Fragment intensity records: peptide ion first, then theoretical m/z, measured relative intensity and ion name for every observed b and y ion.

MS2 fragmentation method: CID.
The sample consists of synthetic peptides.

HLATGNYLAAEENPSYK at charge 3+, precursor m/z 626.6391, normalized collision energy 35
199.108, 22 y3++
212.121, 9 b4++
240.632, 32 b5++
251.150, 25 b2
310.176, 94 y2
322.187, 18 b3
369.177, 66 y6++
379.185, 94 b7++
397.208, 48 y3
423.235, 13 b4
435.727, 439 b8++
469.217, 190 y8++
471.246, 794 b9++
480.257, 86 b5
494.261, 479 y4
504.735, 153 y9++
506.764, 708 b10++
561.277, 148 y10++
571.285, 569 b11++
594.299, 370 b6
608.304, 999 y5
635.807, 44 b12++
692.828, 407 b13++
699.830, 15 y12++
728.341, 41 y13++
737.346, 444 y6
741.355, 86 b14++
757.363, 329 b7
778.865, 55 y14++
784.871, 258 b15++
814.384, 10 y15++
866.389, 697 y7
866.402, 697 b16++
870.447, 216 b8
870.926, 216 y16++
937.426, 346 y8
941.484, 191 b9
1008.463, 230 y9
1012.521, 101 b10
1121.547, 30 y10
1141.564, 26 b11
1270.606, 9 b12
1384.649, 5 b13

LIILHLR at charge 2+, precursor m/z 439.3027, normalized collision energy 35
175.119, 52 y1
227.175, 366 b2
269.677, 14 y4++
288.203, 85 y2
326.219, 692 y5++
340.259, 178 b3
352.247, 4 b6++
382.761, 94 y6++
425.262, 331 y3
453.344, 18 b4
538.346, 396 y4
590.402, 54 b5
651.430, 999 y5
703.487, 62 b6
764.514, 10 y6

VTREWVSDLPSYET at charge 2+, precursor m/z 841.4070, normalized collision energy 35
249.108, 3 y2
357.224, 10 b3
412.171, 14 y3
486.267, 16 b4
487.241, 3 b8++
499.203, 4 y4
543.783, 4 b9++
592.309, 12 b10++
596.256, 598 y5
635.825, 6 b11++
672.346, 58 b5
709.340, 120 y6
717.357, 84 b12++
741.349, 6 y12++
771.415, 277 b6
781.878, 448 b13++
824.367, 15 y7
858.447, 53 b7
911.399, 123 y8
973.474, 159 b8
1010.468, 33 y9
1086.558, 999 b9
1183.611, 16 b10
1196.547, 14 y10
1270.643, 49 b11
1325.590, 11 y11
1433.706, 85 b12
1481.691, 3 y12
1562.749, 2 b13
1582.738, 1 y13

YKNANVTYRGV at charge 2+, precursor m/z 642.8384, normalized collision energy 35
292.166, 184 b2
296.148, 4 b5++
298.164, 1 y5++
331.209, 42 y3
396.206, 1 b7++
406.208, 79 b3
440.238, 2 y8++
477.246, 57 b4
494.272, 122 y4
497.259, 9 y9++
555.788, 168 b9++
561.307, 238 y10++
584.299, 37 b10++
591.289, 88 b5
595.320, 457 y5
690.357, 122 b6
694.388, 227 y6
791.405, 53 b7
808.431, 358 y7
879.468, 357 y8
954.468, 28 b8
993.511, 999 y9
1110.569, 2 b9
1121.606, 3 y10
1167.591, 1 b10